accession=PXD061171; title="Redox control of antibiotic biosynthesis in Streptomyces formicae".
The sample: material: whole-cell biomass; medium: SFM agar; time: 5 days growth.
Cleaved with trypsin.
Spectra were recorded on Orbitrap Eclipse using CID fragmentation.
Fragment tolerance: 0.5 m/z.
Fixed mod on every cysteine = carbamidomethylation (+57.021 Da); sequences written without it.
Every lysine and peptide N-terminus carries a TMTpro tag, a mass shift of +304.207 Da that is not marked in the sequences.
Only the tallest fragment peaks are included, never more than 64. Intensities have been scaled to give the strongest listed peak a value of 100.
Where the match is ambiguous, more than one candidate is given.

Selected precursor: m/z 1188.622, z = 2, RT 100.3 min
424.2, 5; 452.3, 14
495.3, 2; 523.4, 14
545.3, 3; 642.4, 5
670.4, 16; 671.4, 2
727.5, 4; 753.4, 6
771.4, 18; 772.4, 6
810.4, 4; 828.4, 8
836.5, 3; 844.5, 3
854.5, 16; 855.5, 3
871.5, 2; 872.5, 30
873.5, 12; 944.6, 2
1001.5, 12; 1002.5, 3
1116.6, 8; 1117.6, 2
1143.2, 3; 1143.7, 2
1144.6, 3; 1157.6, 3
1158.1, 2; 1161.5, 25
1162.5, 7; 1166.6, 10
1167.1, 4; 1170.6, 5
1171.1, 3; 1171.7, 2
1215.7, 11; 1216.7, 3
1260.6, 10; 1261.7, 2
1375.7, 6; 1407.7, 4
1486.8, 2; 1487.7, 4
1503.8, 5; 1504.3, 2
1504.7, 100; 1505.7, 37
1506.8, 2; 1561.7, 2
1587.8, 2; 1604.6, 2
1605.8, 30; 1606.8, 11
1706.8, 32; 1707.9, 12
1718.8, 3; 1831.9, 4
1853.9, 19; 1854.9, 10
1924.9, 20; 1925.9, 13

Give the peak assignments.
- y5, 545.3
- y7, 772.4
- y9, 944.6
- y10, 1001.5
- y11, 1161.5
- y12, 1260.6
- y13, 1407.7
- y14, 1504.7
- y15, 1605.8
- y16, 1706.8
- y17, 1853.9
- y18, 1924.9
- b1, 452.3
- b2, 523.4
- b3, 670.4
- b4, 771.4
- b5, 872.5
- b7, 1116.6
- b8, 1215.7
- b9, 1375.7
- b11, 1503.8
- b13, 1718.8
- b14, 1831.9
- y11-NH3, 1144.6
- y14-NH3, 1487.7
- b4-H2O, 753.4
- b5-H2O, 854.5
- a1, 424.2
- a2, 495.3
- a3, 642.4
- a5, 844.5
- b3 iso1, 671.4
- y10 iso1, 1002.5
- b7 iso1, 1117.6
- y11 iso1, 1162.5
- b8 iso1, 1216.7
- y12 iso1, 1261.7
- y14 iso1, 1505.7
- y15 iso1, 1606.8
- y16 iso1, 1707.9
- y17 iso1, 1854.9
- y18 iso1, 1925.9

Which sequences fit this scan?
FAFTTPFVCGATNLGEALR
Confidence in the match: 0.99

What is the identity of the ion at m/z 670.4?
m/z 670.4 = b3; the first 3 residues (FAF), charge 1+.

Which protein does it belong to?
Pyridoxal 5'-phosphate synthase subunit PdxS (pdxS, A0A291Q494), residues 129 to 147.

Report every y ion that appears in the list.
y5, y7, y9, y10, y11, y12, y13, y14, y15, y16, y17 and y18.

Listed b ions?
b1, b2, b3, b4, b5, b7, b8, b9, b11, b13 and b14.